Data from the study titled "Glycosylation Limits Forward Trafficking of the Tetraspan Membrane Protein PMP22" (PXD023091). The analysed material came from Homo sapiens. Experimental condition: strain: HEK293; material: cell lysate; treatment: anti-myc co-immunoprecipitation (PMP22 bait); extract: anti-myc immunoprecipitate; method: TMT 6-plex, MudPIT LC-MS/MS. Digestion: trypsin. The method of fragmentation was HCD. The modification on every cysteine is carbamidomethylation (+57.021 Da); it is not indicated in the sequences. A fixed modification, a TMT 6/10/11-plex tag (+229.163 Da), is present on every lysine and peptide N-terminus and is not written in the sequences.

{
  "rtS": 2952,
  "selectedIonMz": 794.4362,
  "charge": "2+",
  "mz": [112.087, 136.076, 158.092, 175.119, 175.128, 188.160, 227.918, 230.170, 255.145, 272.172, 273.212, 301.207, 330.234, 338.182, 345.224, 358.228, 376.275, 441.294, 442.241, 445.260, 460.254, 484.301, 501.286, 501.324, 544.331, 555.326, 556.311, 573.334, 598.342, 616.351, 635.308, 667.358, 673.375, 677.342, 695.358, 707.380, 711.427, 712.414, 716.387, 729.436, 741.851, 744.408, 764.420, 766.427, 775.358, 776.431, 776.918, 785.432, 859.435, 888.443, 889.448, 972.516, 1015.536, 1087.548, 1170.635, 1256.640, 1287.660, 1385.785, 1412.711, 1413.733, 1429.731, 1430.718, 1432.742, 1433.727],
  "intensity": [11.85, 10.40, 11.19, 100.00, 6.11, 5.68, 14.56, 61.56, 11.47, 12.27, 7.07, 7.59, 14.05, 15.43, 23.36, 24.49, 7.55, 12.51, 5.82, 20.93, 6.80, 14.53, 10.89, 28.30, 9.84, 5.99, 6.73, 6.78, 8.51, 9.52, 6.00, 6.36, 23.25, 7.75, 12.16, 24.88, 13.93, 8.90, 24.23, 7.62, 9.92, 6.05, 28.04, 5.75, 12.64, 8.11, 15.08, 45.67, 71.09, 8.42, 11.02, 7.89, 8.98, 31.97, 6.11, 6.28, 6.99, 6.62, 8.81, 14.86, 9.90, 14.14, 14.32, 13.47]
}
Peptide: QSVEADIN[+0.9840]GLRR [0.99]
Modifications: deamidation on N8 | Theoretical neutral mass: 1586.8579 Da | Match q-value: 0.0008
Labelled peaks: y1 +R at 175.119; y4 +GLR at 501.324; y5 +N[+0.9840] at 616.351; y6 +I at 729.436; b1 +Q at 358.228; b2 +S at 445.260; b3 +V at 544.331; b4 +E at 673.375; b5 +A at 744.408; b6 +D at 859.435; b7 +I at 972.516; b8 +N[+0.9840] at 1087.548; b11++ +GLR at 707.380; y1-NH3 at 158.092; y4-NH3 at 484.301; y6-NH3 at 712.414; a1 at 330.234; p-H2O++ at 785.432; int(N[+0.9840]GLR) at 442.241; Imm-R-NH3 at 112.087; cleaved tag at 230.170